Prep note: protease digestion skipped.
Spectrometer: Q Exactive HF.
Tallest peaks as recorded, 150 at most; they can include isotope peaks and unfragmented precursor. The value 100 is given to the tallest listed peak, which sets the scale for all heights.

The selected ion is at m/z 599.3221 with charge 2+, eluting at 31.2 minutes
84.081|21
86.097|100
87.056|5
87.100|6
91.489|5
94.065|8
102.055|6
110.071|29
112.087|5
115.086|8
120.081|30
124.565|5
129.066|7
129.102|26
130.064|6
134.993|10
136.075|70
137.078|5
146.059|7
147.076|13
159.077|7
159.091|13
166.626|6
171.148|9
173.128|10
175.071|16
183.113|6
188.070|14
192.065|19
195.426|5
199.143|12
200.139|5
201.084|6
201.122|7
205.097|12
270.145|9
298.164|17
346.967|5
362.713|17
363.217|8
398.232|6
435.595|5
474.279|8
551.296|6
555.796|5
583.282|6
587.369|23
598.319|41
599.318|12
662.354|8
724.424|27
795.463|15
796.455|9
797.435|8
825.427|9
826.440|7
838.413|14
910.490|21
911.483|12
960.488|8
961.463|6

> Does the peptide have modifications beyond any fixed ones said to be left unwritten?
The answer is no.

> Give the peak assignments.
205.10 y(1) +W, 474.28 y(3) +RL, 587.37 y(4) +I, 724.42 y(5) +H, 362.71 y(5)++, 795.46 y(6) +A, 398.23 y(6)++, 910.49 y(7) +D, 555.80 y(9)++ +SL, 175.07 b(2) +SS, 270.15 b(3)-H2O, 147.08 a(2), 599.32 precursor++, 173.13 internal SL-CO, 183.11 internal SL-H2O, 201.12 internal SL, 86.10 immonium L/I, 110.07 immonium H, 112.09 immonium R-NH3, 159.09 immonium W, 87.10 immonium L/I isotope, 363.22 y(5)++ isotope

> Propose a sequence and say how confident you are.
1. SSLDAHIRLW, probability 99%

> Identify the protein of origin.
Superkiller complex protein 8 (SKIC8, Q9GZS3), residues 82 to 91.